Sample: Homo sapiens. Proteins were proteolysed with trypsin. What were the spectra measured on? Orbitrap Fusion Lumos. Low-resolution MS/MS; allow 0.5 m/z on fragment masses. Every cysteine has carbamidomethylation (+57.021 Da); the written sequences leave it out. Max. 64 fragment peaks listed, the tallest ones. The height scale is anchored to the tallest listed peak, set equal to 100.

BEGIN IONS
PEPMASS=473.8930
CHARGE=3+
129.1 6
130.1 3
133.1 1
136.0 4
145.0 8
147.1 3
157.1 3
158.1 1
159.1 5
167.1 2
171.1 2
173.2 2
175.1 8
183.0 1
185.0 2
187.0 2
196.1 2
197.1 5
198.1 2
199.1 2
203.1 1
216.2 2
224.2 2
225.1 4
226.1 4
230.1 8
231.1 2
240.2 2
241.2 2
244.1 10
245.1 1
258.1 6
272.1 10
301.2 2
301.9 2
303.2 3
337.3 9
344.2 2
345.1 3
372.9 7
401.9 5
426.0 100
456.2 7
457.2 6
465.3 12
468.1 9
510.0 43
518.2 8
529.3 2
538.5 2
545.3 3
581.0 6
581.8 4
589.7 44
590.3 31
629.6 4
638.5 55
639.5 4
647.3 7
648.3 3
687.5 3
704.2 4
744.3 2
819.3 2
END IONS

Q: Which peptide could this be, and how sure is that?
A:
* GSPCSEEAGTLRR, 0.99

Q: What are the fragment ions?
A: 145.0 is b2 | 175.1 is y1 | 337.3 is y6²⁺ | 426.0 is y11³⁺ | 468.1 is precursor-H2O³⁺ | 510.0 is y9²⁺ | 589.7 is y10²⁺ | 638.5 is y11²⁺

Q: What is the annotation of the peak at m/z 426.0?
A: The peak at m/z 426.0 is assigned to y11³⁺, which represents the last 11 residues (PCSEEAGTLRR), charge 3+.